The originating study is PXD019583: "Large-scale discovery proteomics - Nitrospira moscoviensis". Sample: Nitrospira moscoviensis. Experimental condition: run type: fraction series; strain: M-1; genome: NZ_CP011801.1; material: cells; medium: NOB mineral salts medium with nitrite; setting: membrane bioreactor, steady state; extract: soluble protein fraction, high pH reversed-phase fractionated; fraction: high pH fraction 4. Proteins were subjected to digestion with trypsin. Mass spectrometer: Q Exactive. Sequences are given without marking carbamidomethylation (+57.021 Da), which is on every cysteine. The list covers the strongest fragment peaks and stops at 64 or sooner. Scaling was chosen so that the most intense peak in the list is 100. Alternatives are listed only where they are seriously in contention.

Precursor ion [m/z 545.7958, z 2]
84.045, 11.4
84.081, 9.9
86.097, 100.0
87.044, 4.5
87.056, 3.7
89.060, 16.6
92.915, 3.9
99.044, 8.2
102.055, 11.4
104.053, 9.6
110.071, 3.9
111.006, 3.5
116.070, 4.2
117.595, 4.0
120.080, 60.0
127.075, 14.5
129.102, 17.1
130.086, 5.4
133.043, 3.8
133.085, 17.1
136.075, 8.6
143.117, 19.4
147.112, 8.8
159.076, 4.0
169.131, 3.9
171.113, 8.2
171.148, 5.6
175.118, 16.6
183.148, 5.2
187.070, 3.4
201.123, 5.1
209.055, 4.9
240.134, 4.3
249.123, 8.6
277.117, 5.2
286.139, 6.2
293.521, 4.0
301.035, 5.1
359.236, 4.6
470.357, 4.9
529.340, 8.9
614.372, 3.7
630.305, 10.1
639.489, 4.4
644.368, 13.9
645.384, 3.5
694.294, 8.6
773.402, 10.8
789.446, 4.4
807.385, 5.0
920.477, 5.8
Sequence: GLFEDAVALR, almost certain
Formula: C49H79N13O15
Calculated monoisotopic mass: 1089.5819 Da
Mass error: -4.4 ppm
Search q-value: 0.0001
From protein: asparagine synthase (glutamine-hydrolyzing) (asnB, A0A0K2GGP6)
Organism: Nitrospira moscoviensis
Order not fixed by the main ion series: G1-L2, A6-V7, A8-L9
Fragment annotation:
84.045, 11.4 immonium E-H2O
84.081, 9.9 unknown
86.097, 100.0 immonium L/I
87.044, 4.5 unknown
87.056, 3.7 unknown
89.060, 16.6 unknown
92.915, 3.9 unknown
99.044, 8.2 unknown
102.055, 11.4 immonium E
104.053, 9.6 unknown
110.071, 3.9 unknown
111.006, 3.5 unknown
116.070, 4.2 unknown
117.595, 4.0 unknown
120.080, 60.0 immonium F
127.075, 14.5 unknown
129.102, 17.1 unknown
130.086, 5.4 unknown
133.043, 3.8 unknown
133.085, 17.1 unknown
136.075, 8.6 unknown
143.117, 19.4 a2
147.112, 8.8 unknown
159.076, 4.0 internal DA-CO
169.131, 3.9 unknown
171.113, 8.2 b2
171.148, 5.6 unknown
175.118, 16.6 y1
183.148, 5.2 unknown
187.070, 3.4 internal DA
201.123, 5.1 unknown
209.055, 4.9 unknown
240.134, 4.3 unknown
249.123, 8.6 internal FE-CO
277.117, 5.2 internal FE
286.139, 6.2 internal DAV
293.521, 4.0 unknown
301.035, 5.1 unknown
359.236, 4.6 y3
470.357, 4.9 unknown
529.340, 8.9 y5
614.372, 3.7 unknown
630.305, 10.1 unknown
639.489, 4.4 unknown
644.368, 13.9 y6
645.384, 3.5 unknown
694.294, 8.6 unknown
773.402, 10.8 y7
789.446, 4.4 unknown
807.385, 5.0 unknown
920.477, 5.8 y8